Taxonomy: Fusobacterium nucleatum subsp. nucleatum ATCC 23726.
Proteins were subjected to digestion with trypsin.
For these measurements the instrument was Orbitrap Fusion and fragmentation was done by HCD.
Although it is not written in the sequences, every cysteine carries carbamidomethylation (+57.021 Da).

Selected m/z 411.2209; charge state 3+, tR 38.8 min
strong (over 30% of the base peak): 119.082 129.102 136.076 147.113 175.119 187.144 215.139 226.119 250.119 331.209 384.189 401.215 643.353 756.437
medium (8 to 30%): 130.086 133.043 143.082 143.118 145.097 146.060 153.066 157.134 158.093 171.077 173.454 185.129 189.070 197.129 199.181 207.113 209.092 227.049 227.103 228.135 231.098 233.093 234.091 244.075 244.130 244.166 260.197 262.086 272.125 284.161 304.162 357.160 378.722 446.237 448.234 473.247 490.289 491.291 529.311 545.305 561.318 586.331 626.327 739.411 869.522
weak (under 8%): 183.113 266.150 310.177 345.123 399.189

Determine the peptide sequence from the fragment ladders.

Neutral precursor mass: 1230.641 Da, from m/z 411.2209 at charge 3+.

y series, read from the C-terminus, starting from water plus a proton (19.018):
y1 175.119: +156.101 = R
y2 304.162: +129.043 = E
y3 401.215: +97.053 = P
y4 529.311: +128.096 = K
y5 643.353: +114.042 = N
y6 756.437: +113.084 = L/I
y7 869.522: +113.085 = L/I
From the last y ion to the whole peptide (MH+): 362.13 = an unread stretch

Together the steps give <362.13>LLNKPER, with each open stretch written as its mass. Mass does not tell L from I, so L stands for either.

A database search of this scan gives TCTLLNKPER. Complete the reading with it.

TC[Carbamidomethyl]T accounts for the 362.13 gap (calc. 362.126).
Whole peptide: calculated 1230.639 Da, measured 1230.641.

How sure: near certain, 99%
Annotated peaks:
* 133.043 = imm(C(cam))
* 158.093 = y1-NH3
* 175.119 = y1
* 234.091 = a2
* 244.075 = b2-H2O
* 262.086 = b2
* 304.162 = y2
* 345.123 = b3-H2O
* 378.722 = y6++
* 384.189 = y3-NH3
* 401.215 = y3
* 529.311 = y4
* 626.327 = y5-NH3
* 643.353 = y5
* 739.411 = y6-NH3
* 756.437 = y6
* 869.522 = y7